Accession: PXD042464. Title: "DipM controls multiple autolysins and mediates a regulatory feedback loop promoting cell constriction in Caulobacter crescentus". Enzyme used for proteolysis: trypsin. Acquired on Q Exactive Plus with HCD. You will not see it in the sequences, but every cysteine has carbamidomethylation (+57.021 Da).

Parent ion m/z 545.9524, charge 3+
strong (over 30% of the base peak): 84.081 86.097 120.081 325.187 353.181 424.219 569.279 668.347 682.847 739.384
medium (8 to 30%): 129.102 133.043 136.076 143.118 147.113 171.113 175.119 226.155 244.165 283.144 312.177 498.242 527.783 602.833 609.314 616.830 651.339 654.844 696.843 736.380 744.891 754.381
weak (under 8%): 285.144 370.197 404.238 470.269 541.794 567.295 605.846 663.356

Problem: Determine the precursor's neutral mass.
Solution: That works out to 1634.835 Da: (m/z − 1.00728) × 3.

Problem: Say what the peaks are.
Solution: 147.113 y1 +K | 244.165 y2 +P | 605.846 y10++ | 663.356 y11++ +D | 744.891 y12++ +Y | 567.295 b9++ | 616.830 b10++ +V | 696.843 b11++ +C | 129.102 y1-H2O | 226.155 y2-H2O | 654.844 y11-NH3++ | 283.144 a2 | 84.081 imm(K-NH3) | 86.097 imm(L/I) | 120.081 imm(F) | 133.043 imm(C(cam)) | 136.076 imm(Y)

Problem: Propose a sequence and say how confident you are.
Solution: FYDLNRRPAVCPK [0.99]

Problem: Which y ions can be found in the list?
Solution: y1, y2, y10, y11 and y12.

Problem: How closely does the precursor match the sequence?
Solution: Calculated m/z: 545.9523; error: +0.1 ppm.

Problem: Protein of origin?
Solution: TIGR02300 family protein (CCNA_03705, A0A0H3CDT2), residues 19 to 31.